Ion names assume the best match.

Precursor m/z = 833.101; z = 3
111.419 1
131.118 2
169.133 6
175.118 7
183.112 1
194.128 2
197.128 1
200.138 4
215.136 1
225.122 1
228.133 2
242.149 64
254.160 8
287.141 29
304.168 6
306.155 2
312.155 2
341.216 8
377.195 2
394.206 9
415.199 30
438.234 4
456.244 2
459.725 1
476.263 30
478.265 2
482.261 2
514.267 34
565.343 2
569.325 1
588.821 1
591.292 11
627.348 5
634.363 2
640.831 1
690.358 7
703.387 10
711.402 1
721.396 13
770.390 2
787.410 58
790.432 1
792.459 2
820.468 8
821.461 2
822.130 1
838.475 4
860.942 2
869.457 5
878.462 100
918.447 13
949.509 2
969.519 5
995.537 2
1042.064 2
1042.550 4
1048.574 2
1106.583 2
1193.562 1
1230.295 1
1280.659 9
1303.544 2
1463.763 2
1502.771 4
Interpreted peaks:
ion	m/z
y1 +R	175.118
y2 +M	306.155
y3 +A	377.195
y4 +V	476.263
y5 +D	591.292
y6 +V	690.358
y7 +P	787.410
y7++	394.206
y8 +M	918.447
y8++	459.725
y14	1502.771
y16++ +PR	878.462
y19++ +VLD	1042.064
b2 +(ac)-MI	287.141
b3 +Q	415.199
b4 +V	514.267
b5 +L	627.348
b8 +DPR	995.537
b14++	790.432
y7-NH3	770.390
y16-H2O++	869.457
b13-NH3	1463.763
internal PV-CO	169.133
internal PV	197.128
internal QV-CO	200.138
internal LT	215.136
internal QV	228.133
internal IQ	242.149
internal PR	254.160
internal PVD	312.155
internal IQV	341.216
internal QVLD	456.244
internal PVDVA	482.261
internal PRPLT	565.343
Suggested sequence: (ac)-MIQVLDPRPLTSSVMPVDVAMR - almost certain, 99%
PTMs: acetylation on the N-terminus | Elemental formula: C108H185N29O32S3 | Theoretical neutral mass: 2496.2903 Da | Intensity explained: 82% | From protein: Protein phosphatase 1 regulatory subunit 3C (PPP1R3C, Q9UQK1) | Location: 6-27 | Species: Homo sapiens | Neutral mass: 2496.281 Da | Order not fixed by the main ion series: M1-I2, P7-R8, P9-V14

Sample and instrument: Sample: Homo sapiens. Digestion: trypsin. Spectra were acquired by HCD fragmentation.